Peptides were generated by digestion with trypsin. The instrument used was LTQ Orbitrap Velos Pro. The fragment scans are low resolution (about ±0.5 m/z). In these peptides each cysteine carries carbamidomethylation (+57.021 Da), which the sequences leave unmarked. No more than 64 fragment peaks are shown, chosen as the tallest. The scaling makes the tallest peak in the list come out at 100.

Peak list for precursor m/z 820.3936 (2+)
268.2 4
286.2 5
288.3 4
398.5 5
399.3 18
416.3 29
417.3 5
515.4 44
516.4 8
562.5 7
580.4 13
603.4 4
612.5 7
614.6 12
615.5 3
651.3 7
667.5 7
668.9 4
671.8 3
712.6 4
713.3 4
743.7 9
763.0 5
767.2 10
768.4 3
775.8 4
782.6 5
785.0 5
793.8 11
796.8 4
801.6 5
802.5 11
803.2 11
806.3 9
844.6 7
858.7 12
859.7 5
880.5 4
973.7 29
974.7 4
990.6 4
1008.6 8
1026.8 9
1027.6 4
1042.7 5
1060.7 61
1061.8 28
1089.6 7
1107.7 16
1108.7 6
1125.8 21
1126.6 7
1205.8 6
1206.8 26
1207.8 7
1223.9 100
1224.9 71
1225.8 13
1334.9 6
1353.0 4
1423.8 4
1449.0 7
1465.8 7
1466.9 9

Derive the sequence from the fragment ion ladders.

At charge 2+, a precursor m/z of 820.3936 gives a neutral mass of 1638.773 Da.

y series (read from the C-terminus; start 19.018, water plus a proton):
y2 288.3: +269.3 = maybe L/I + R; order not shown
y3 416.3: +128.0 = K/Q
y4 515.4: +99.1 = V
y5 614.6: +99.2 = V
y6 743.7: +129.1 = E
y7 858.7: +115.0 = D
y8 973.7: +115.0 = D
y9 1060.7: +87.0 = S
y10 1223.9: +163.2 = Y
y12 1423.8: +199.9 = maybe A + E, or L/I + S, or T + V; order not shown
How far from the last y ion to MH+? 216.0 = maybe D + T, or E + S; order not shown

b ladder as read from the N-terminus, with a proton (1.007) as the base:
b 580.4: +579.4 = an open gap
b 667.5: +87.1 = S
b 782.6: +115.1 = D
b 1026.8: +244.2 = maybe D + E, or F + P, or L/I + M, or M(+15.99) + P; order not shown
b 1125.8: +99.0 = V
b 1465.8: +340.0 = an open gap
Going from the last b ion to the whole peptide (MH+ minus water): 156.0 = R

b 1465.8 plus y 288.3 differs from the neutral mass plus two protons by 113.3 = L/I

These singly charged ions give only part of the sequence: [216.0][199.9]YSDDEVV(K/Q)LR. Mass does not tell L from I, so L stands for either.

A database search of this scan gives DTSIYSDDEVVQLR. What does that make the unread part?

- DT: calculated 216.075, observed 216.0
- SI: calculated 200.116, observed 199.9
Peptide mass: 1638.774 Da (calculated).

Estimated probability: 0.99
Peaks accounted for:
286.2: b3-18
288.3: y2
398.5: y3-18
399.3: b4-18
416.3: y3
515.4: y4
516.4: y4 isotope
562.5: b5-18
580.4: b5
612.5: y10^2
614.6: y5
615.5: y5 isotope
667.5: b6
712.6: y12^2
743.7: y6
782.6: b7
858.7: y7
859.7: y7 isotope
973.7: y8
974.7: y8 isotope
1008.6: b9-18
1026.8: b9
1027.6: b9 isotope
1042.7: y9-18
1060.7: y9
1061.8: y9 isotope
1107.7: b10-18
1108.7: b10-18 isotope
1125.8: b10
1126.6: b10 isotope
1205.8: y10-18
1206.8: b11-18 or y10-17
1223.9: y10
1224.9: y10 isotope
1334.9: b12-18
1423.8: y12
1465.8: b13